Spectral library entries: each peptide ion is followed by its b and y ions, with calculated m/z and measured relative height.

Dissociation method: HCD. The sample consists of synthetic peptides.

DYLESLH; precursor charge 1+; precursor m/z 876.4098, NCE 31
  156.077   100.0 (y1)
  269.161   33.0 (y2)
  279.098   45.0 (b2)
  356.193   34.0 (y3)
  392.182   36.0 (b3)
  485.235   16.0 (y4)
  521.224   15.0 (b4)
  598.320   11.0 (y5)
  608.256   13.0 (b5)
  761.383   8.0 (y6)

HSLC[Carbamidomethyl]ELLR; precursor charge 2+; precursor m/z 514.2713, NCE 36
  175.119   28.0 (y1)
  225.098   36.0 (b2)
  288.203   4.0 (y2)
  338.182   2.0 (b3)
  401.287   9.0 (y3)
  498.213   1.0 (b4)
  530.330   6.0 (y4)
  627.255   5.0 (b5)
  690.360   24.0 (y5)
  740.340   4.0 (b6)
  803.444   47.0 (y6)
  890.476   100.0 (y7)

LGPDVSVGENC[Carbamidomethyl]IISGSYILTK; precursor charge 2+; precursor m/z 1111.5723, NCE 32
  147.113   22.0 (y1)
  248.160   47.0 (y2)
  268.166   11.0 (b3)
  361.245   65.0 (y3)
  383.193   61.0 (b4)
  474.329   29.0 (y4)
  482.261   38.0 (b5)
  569.293   20.0 (b6)
  637.392   18.0 (y5)
  668.361   15.0 (b7)
  724.424   11.0 (y6)
  781.445   43.0 (y7)
  854.425   5.0 (b9)
  868.477   100.0 (y8)
  968.468   5.0 (b10)
  981.562   60.0 (y9)
  1026.520   13.0 (y19(2+))
  1094.646   20.0 (y10)
  1128.499   9.0 (b11)
  1241.583   11.0 (b12)
  1254.676   23.0 (y11)
  1354.667   5.0 (b13)
  1368.719   29.0 (y12)
  1497.762   11.0 (y13)
  1554.783   92.0 (y14)
  1653.852   24.0 (y15)
  1740.884   40.0 (y16)

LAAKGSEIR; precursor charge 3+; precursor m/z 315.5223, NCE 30
  175.119   16.0 (y1)
  185.128   2.0 (b2)
  288.203   32.0 (y2)
  345.201   26.0 (y6(2+))
  380.719   11.0 (y7(2+))
  416.238   8.0 (y8(2+))
  417.246   3.0 (y3)
  504.278   9.0 (y4)
  561.299   100.0 (y5)
  689.394   17.0 (y6)
  760.431   2.0 (y7)

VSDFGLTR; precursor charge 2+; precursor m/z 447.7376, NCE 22
  175.119   2.0 (y1)
  187.108   53.0 (b2)
  276.167   7.0 (y2)
  297.174   2.0 (y5(2+))
  302.135   20.0 (b3)
  354.687   2.0 (y6(2+))
  389.251   6.0 (y3)
  398.203   4.0 (y7(2+))
  446.272   50.0 (y4)
  449.203   5.0 (b4)
  506.225   1.0 (b5)
  593.341   38.0 (y5)
  619.309   1.0 (b6)
  708.367   100.0 (y6)
  795.400   89.0 (y7)

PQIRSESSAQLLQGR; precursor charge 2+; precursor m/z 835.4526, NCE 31
  175.119   53.9 (y1)
  226.119   66.7 (b2)
  232.140   17.9 (y2)
  339.203   12.8 (b3)
  360.199   30.8 (y3)
  473.283   12.8 (y4)
  495.304   33.3 (b4)
  542.773   100.0 (b10(2+))
  599.315   46.1 (b11(2+))
  655.857   15.4 (b12(2+))
  711.378   61.5 (b6)
  722.897   17.9 (y13(2+))
  748.397   12.8 (b14(2+))
  785.463   12.8 (y7)
  872.495   17.9 (y8)
  956.480   17.9 (b9)
  959.527   100.0 (y9)
  1084.538   51.3 (b10)
  1088.569   15.4 (y10)
  1175.601   82.0 (y11)
  1197.622   35.9 (b11)
  1310.706   35.9 (b12)
  1495.786   30.8 (b14)

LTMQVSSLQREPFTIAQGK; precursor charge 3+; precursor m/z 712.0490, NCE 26
  147.113   2.0 (y1)
  204.134   5.0 (y2)
  215.139   30.0 (b2)
  332.193   4.0 (y3)
  346.180   2.0 (b3)
  403.230   7.0 (y4)
  431.245   5.0 (y8(2+))
  474.238   12.0 (b4)
  516.314   3.0 (y5)
  572.811   2.0 (b10(2+))
  573.307   10.0 (b5)
  573.817   4.0 (y10(2+))
  617.362   4.0 (y6)
  637.332   4.0 (b11(2+))
  637.846   11.0 (y11(2+))
  694.388   8.0 (y12(2+))
  737.904   19.0 (y13(2+))
  764.430   3.0 (y7)
  781.420   100.0 (y14(2+))
  830.954   85.0 (y15(2+))
  861.483   12.0 (y8)
  894.984   63.0 (y16(2+))
  960.504   74.0 (y17(2+))
  990.525   2.0 (y9)
  1011.028   25.0 (y18(2+))
  1273.657   2.0 (b11)

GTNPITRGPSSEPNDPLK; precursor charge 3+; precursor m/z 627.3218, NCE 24
  147.113   3.3 (y1)
  159.076   4.9 (b2)
  273.119   4.9 (b3)
  342.190   3.3 (y6(2+))
  357.250   8.2 (y3)
  599.297   3.3 (b12(2+))
  648.831   3.3 (y12(2+))
  683.372   13.1 (y6)
  699.355   11.5 (y13(2+))
  755.897   9.8 (y14(2+))
  804.423   100.0 (y15(2+))
  861.444   14.8 (y16(2+))
  867.426   3.3 (b17(2+))

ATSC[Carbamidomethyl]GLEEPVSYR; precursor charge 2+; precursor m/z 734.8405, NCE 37
  173.092   14.0 (b2)
  175.119   19.0 (y1)
  338.182   8.0 (y2)
  425.214   17.0 (y3)
  477.176   1.0 (b5)
  524.283   3.0 (y4)
  621.336   100.0 (y5)
  750.378   36.0 (y6)
  879.421   52.0 (y7)
  992.505   16.0 (y8)
  1049.526   47.0 (y9)
  1209.557   10.0 (y10)
  1296.589   11.0 (y11)

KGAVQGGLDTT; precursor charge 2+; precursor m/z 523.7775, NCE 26
  120.066   86.0 (y1)
  186.124   2.0 (b2)
  221.113   65.0 (y2)
  257.161   5.0 (b3)
  299.669   4.0 (b7(2+))
  336.140   6.0 (y3)
  356.229   35.0 (b4)
  413.725   17.0 (b9(2+))
  464.248   85.0 (b10(2+))
  484.288   26.0 (b5)
  541.309   8.0 (b6)
  563.267   6.0 (y6)
  598.331   21.0 (b7)
  691.326   6.0 (y7)
  711.415   51.0 (b8)
  826.442   100.0 (b9)
  927.489   54.0 (b10)

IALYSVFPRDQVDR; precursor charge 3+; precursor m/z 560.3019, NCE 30
  175.119   13.0 (y1)
  185.128   38.0 (b2)
  298.213   9.0 (b3)
  443.230   4.0 (y7(2+))
  516.765   9.0 (y8(2+))
  517.273   14.0 (y4)
  566.299   12.0 (y9(2+))
  609.815   64.0 (y10(2+))
  691.347   87.0 (y11(2+))
  747.889   100.0 (y12(2+))
  783.407   68.0 (y13(2+))

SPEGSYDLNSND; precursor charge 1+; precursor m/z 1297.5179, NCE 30
  185.092   31.9 (b2)
  248.088   15.9 (y2)
  314.135   49.3 (b3)
  371.156   52.2 (b4)
  449.163   15.9 (y4)
  458.188   43.5 (b5)
  621.251   21.7 (b6)
  736.278   100.0 (b7)
  849.362   18.8 (b8)

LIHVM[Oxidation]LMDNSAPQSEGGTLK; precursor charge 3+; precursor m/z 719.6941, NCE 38
  147.113   19.0 (y1)
  227.175   2.0 (b2)
  260.197   10.0 (y2)
  361.245   4.0 (y3)
  362.215   3.0 (b6(2+))
  364.234   48.0 (b3)
  418.266   7.0 (y4)
  458.740   33.0 (y9(2+))
  463.303   22.0 (b4)
  475.287   28.0 (y5)
  604.330   13.0 (y6)
  610.338   31.0 (b5)
  691.362   58.0 (y7)
  723.422   36.0 (b6)
  819.421   21.0 (y8)
  854.463   14.0 (b7)
  916.473   100.0 (y9)
  969.490   20.0 (b8)
  987.511   4.0 (y10)
  1083.533   8.0 (b9)
  1170.565   7.0 (b10)